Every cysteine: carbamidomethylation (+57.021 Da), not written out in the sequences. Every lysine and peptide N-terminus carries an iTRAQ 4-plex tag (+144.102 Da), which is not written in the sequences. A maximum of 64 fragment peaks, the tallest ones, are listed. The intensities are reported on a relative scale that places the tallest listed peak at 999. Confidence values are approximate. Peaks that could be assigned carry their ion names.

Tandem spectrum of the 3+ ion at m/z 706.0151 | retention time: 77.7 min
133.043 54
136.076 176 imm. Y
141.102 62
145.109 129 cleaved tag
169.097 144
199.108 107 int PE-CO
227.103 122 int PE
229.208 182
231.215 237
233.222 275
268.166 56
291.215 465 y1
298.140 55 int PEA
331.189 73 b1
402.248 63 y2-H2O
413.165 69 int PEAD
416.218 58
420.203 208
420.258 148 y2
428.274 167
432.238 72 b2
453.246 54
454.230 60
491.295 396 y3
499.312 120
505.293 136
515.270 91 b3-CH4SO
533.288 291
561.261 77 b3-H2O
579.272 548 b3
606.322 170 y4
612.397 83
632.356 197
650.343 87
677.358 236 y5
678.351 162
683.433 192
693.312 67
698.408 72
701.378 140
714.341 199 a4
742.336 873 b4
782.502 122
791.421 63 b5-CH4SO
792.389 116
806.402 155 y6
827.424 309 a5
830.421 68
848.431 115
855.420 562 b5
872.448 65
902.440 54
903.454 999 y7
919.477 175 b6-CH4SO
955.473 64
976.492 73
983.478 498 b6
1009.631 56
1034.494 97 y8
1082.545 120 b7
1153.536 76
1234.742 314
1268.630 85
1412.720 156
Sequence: WTM(+15.99)YIQVMPEADAEK, probability 99%
PTMs: oxidation on M3; Molecular formula: C89[13C]6H146N20[15N]2O28S2; Calculated mass: 2115.0260 Da; Bonds covered: 14 of 14; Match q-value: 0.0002; Source protein: Catalase (NGO_1767, Q5F601); Residues: 261-275; Observed mass: 2115.023 Da; Residues the ladder does not order: none
Likely interfering peptide: SMGIVSEAGCPAVADPGANLVALAHK, 4+, precursor 706.62. Ions: 420.203 is b3, 428.274 is y2, 499.312 is y3, 533.288 is b4, 612.397 is y4, 632.356 is b5, 683.433 is y5, 782.502 is y6, 848.431 is b7, 976.492 is b9, 1009.631 is y8, 1234.742 is y11

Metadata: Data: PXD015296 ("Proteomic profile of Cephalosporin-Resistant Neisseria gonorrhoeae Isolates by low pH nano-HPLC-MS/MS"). Sample organism: Neisseria gonorrhoeae. The study compares the whole-cell proteomes of three extended-spectrum cephalosporin-resistant Neisseria gonorrhoeae clinical isolates with the susceptible reference strain ATCC 49226 to explore resistance mechanisms. All four strains were labelled with iTRAQ 4plex, mixed, and fractionated by high-pH reversed-phase chromatography before low-pH nano-LC-MS/MS. The sample: material: cells; medium: GC agar; time: 20 h growth; extract: whole-cell lysate, tryptic peptides; itraq channels: reference strain ATCC 49226 (114) and three cephalosporin-resistant clinical isolates (115, 116, 117). Enzymatic digestion was performed using trypsin. Data acquired on Q Exactive.